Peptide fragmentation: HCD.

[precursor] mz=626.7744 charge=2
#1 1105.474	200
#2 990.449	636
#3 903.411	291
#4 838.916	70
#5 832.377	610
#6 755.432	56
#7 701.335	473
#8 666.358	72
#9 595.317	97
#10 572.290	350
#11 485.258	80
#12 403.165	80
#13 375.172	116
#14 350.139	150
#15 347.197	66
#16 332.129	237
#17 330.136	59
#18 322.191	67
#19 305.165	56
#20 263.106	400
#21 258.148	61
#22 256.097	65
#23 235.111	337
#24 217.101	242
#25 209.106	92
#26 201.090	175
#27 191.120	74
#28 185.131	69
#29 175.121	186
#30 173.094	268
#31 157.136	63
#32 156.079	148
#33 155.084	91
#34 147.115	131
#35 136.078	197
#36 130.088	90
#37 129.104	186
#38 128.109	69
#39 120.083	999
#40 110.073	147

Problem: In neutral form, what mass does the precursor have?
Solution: 1251.534 Da. Working: subtract the proton mass 1.00728 from the m/z, then multiply by 2.

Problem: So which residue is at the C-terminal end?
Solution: R, arginine.

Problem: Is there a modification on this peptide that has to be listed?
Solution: No, none.

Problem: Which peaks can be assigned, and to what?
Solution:
175.121: y1+
322.191: y2+
485.258: y3+
572.290: y4+
701.335: y5+
832.377: y6+
903.411: y7+
990.449: y8+
1105.474: y9+
263.106: b2+
350.139: b3+
305.165: y2-NH3+
332.129: b3-H2O+
403.165: b4-H2O+
235.111: a2+
120.083: Imm-F
136.078: Imm-Y

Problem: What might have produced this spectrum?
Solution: FDSAMESYFR, probability 99%

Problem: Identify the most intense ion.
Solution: At m/z 120.083 the ion is Imm-F, which denotes the immonium ion of phenylalanine.

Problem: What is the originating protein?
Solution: Phospholipid transfer protein (PLTP, P55058), residues 273 to 282.

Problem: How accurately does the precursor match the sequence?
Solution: Compared with the calculated m/z (626.7688), the error amounts to +9.0 ppm.